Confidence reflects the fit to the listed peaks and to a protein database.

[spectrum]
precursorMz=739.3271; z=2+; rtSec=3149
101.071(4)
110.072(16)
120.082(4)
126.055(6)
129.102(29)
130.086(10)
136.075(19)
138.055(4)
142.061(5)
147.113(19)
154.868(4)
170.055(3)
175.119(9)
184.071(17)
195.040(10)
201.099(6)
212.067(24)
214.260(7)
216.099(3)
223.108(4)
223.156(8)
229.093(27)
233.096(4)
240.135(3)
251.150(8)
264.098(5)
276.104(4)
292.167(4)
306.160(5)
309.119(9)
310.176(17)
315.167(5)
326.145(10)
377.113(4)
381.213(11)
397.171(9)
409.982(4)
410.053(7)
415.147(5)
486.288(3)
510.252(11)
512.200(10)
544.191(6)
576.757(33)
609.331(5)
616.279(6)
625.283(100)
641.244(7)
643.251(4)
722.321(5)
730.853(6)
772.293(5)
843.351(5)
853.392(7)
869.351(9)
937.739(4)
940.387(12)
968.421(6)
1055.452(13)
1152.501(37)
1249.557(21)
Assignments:
| m/z | ion |
|---|---|
| 147.113 | y1+ |
| 310.176 | y2+ |
| 381.213 | y3+ |
| 510.252 | y4+ |
| 853.392 | y7+ |
| 968.421 | y8+ |
| 1055.452 | y9+ |
| 1152.501 | y10+ |
| 576.757 | y10++ |
| 1249.557 | y11+ |
| 625.283 | y11++ |
| 229.093 | b2+ |
| 326.145 | b3+ |
| 129.102 | y1-H2O+ |
| 130.086 | y1-NH3+ |
| 292.167 | y2-H2O+ |
| 616.279 | y11-H2O++ |
| 212.067 | b2-NH3+ |
| 309.119 | b3-NH3+ |
| 201.099 | a2+ |
| 397.171 | int(PPSD) |
| 415.147 | int(PSDD) |
| 512.200 | int(PPSDD) |
| 544.191 | int(PSDDE) |
| 641.244 | int(PPSDDE) |
| 136.075 | imm. Y |
Best candidate: NNPPSDDEVEAYK
Certainty: confident
Theoretical neutral mass: 1476.6369 Da; Explained intensity: 68%; Bond coverage: 9 of 12; Precursor neutral mass: 1476.640 Da; Residues the ladder does not order: D7-V9

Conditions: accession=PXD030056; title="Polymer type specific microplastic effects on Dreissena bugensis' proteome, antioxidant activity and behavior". The sample was obtained from Dreissena rostriformis bugensis. Sample conditions: material: digestive gland. Protein digestion was performed with trypsin. Run on Q Exactive HF-X.